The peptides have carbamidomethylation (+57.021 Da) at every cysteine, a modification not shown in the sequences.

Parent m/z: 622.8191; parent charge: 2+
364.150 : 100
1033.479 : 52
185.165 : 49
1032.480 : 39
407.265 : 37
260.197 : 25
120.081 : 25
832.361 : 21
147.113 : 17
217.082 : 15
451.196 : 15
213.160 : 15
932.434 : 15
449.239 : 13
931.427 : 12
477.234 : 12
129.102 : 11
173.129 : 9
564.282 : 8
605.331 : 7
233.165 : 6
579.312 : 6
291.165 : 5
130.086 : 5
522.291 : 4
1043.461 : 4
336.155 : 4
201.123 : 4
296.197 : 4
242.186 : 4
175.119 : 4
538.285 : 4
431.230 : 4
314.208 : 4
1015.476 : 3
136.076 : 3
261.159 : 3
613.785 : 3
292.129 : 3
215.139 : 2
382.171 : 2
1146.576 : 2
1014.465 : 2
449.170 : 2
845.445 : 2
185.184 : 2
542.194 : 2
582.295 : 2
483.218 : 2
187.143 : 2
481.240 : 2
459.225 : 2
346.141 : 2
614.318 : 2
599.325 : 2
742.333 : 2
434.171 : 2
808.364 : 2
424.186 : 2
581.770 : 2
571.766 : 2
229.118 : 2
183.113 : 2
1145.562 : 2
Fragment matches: 147.113 [y1]; 291.165 [y3]; 451.196 [y4]; 564.282 [y5]; 832.361 [y8]; 931.427 [y9]; 1032.480 [y10]; 1145.562 [y11]; 213.160 [b2]; 314.208 [b3]; 129.102 [y1-H2O]; 130.086 [y1-NH3]; 434.171 [y4-NH3]; 1014.465 [y10-H2O]; 296.197 [b3-H2O]; 185.165 [a2]; 382.171 [internal D[-18.0106]GNI]
Candidates, best first:
1. VITVD[-18.0106]GNICSGK (fairly high, 85%)
Calculated monoisotopic mass: 1243.6231 Da; Explained intensity: 34%; Cleavages seen: 8 of 11; Protein: NADH dehydrogenase [ubiquinone] 1 alpha subcomplex subunit 10, mitochondrial (Ndufa10, Q99LC3); Residues: 59-70; Taxon: Mus musculus; Stretches of unproven order: D5-N7, S10-G11

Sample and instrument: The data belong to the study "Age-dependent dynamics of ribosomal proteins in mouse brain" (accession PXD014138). Organism(s): Mus musculus. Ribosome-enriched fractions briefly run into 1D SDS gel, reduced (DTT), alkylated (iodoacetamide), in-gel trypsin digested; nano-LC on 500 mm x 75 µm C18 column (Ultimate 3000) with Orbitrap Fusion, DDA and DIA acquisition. Recorded for this sample: strain: CD-1 IGS. The protease used was trypsin. Source instrument: Orbitrap Fusion.